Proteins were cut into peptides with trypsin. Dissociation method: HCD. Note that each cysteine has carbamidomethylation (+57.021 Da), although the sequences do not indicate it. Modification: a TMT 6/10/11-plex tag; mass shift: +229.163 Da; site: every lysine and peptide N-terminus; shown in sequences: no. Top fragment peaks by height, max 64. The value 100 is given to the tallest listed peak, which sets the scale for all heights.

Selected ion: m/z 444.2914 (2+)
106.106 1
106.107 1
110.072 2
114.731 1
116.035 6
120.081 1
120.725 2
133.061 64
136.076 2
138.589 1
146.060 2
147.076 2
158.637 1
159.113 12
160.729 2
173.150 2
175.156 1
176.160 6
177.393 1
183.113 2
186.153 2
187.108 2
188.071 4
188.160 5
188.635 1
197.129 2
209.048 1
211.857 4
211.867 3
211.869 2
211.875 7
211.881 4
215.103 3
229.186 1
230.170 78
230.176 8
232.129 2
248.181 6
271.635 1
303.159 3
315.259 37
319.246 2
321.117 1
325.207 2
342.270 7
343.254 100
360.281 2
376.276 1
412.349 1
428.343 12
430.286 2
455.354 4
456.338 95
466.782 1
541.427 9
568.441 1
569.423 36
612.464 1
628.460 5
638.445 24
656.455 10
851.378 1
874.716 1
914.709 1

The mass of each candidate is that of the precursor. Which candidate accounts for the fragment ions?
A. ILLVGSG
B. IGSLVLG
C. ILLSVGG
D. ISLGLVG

ILLSVGG, listed as C.

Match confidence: fairly confident
Annotation: y2+ (133.061); int. SV-CO (159.113); int. SV (187.108); tag ion (230.170); y3+ (232.129); a1+ (315.259); b1+ (343.254); a2+ (428.343); b2+ (456.338); a3+ (541.427); b3+ (569.423); a4+ (628.460); b4-H2O+ (638.445); b4+ (656.455)